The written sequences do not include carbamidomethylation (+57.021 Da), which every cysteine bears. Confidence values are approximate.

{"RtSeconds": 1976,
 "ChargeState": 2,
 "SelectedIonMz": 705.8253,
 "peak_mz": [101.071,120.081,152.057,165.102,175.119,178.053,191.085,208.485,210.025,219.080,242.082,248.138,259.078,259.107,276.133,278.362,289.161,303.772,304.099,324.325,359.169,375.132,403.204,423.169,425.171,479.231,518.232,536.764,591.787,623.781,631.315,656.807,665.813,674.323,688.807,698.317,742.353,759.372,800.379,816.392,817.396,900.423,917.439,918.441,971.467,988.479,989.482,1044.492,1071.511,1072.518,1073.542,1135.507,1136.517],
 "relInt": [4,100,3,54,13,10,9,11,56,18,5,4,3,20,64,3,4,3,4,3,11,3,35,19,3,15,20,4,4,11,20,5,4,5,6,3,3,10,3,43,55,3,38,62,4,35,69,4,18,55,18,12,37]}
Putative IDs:
* FQM[Oxidation]ATGQLDNNR, probability 0.99
Chemical formula: C57H91N19O21S; Matched intensity: 50%; Backbone bonds with an ion: 10 of 11; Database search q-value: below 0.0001; Protein: Large ribosomal subunit protein uL29 (rpmC, A0A9R0NR93); Species: Amycolatopsis mediterranei; Measured neutral mass: 1409.636 Da
Peak labels:
y1	175.12
y2	289.16
y3	403.20
y4	518.23
y5	631.32
y6	759.37
y7	816.39
y8	917.44
y9	988.48
y10	1135.51
b2	276.13
b3	423.17
y6-NH3	742.35
y8-NH3	900.42
y10-CH4SO	1071.51
y11-NH3++	623.78
b2-NH3	259.11
b3-CH4SO	359.17
a2	248.14
internal M[Oxidation]A-CO	191.09
internal M[Oxidation]A	219.08
immonium Q	101.07
immonium F	120.08

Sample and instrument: The sample was taken from Amycolatopsis mediterranei S699. Experimental condition: material: cells. Protease for the digest: trypsin. Data were collected on Q Exactive.